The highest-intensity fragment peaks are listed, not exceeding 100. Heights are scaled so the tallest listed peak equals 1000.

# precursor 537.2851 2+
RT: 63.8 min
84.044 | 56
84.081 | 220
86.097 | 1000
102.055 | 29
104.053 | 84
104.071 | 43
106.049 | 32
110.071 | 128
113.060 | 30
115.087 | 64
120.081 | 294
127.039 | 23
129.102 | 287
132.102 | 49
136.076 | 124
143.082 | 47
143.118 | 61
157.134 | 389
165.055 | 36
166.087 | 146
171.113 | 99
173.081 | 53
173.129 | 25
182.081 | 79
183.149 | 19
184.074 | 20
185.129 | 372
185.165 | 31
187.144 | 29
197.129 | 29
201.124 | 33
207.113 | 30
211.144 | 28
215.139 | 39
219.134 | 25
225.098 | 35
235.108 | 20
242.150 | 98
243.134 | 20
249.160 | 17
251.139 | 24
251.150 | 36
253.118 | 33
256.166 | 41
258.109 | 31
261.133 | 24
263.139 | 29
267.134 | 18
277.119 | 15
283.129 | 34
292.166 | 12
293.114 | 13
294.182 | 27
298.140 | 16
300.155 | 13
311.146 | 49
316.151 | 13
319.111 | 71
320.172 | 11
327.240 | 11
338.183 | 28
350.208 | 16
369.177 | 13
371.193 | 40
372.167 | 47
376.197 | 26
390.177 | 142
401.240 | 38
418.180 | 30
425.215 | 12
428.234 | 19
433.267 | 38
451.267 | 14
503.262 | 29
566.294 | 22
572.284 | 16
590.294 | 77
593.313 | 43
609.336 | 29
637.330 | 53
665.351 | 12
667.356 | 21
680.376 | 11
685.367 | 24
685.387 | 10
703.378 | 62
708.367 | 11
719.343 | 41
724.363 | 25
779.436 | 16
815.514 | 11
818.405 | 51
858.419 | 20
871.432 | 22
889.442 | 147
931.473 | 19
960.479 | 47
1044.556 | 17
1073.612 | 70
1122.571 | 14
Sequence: LAADLSLHSF
ID confidence: high
PTMs: none
Mass error: +0.3 ppm
Bonds covered: 9 of 9
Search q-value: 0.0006
Protein's organism: Homo sapiens
Precursor neutral mass: 1072.556 Da
Stretches of unproven order: none
Fragment ions: Imm-L/I (86.097) | a2 (157.134) | b2 (185.129) | Imm-F (120.081) | y8 (889.442) | y1 (166.087) | y3 (390.177) | Imm-H (110.071) | y5 (590.294) | internal AA-CO (115.087) | y6 (703.378) | y7 (818.405) | y3-H2O (372.167) | internal AA (143.082) | y9 (960.479) | b3 (256.166) | b4 (371.193) | internal LH (251.150) | internal HS (225.098) | internal LS (201.124) | y2 (253.118) | internal AAD (258.109) | y4 (503.262) | internal SLH (338.183) | internal LS-CO (173.129) | y6-H2O (685.367) | y8-H2O (871.432) | y2-H2O (235.108) | y5-H2O (572.284) | internal DLS-H2O (298.140) | internal LSLH (451.267) | internal DLS (316.151) | internal ADL (300.155) | internal SLHS (425.215) | internal SLH-H2O (320.172)

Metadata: Species in the dataset: Homo sapiens and Human immunodeficiency virus 1. Peptides analyzed as is, no protease digest. Mass spectrometer used: Q Exactive HF.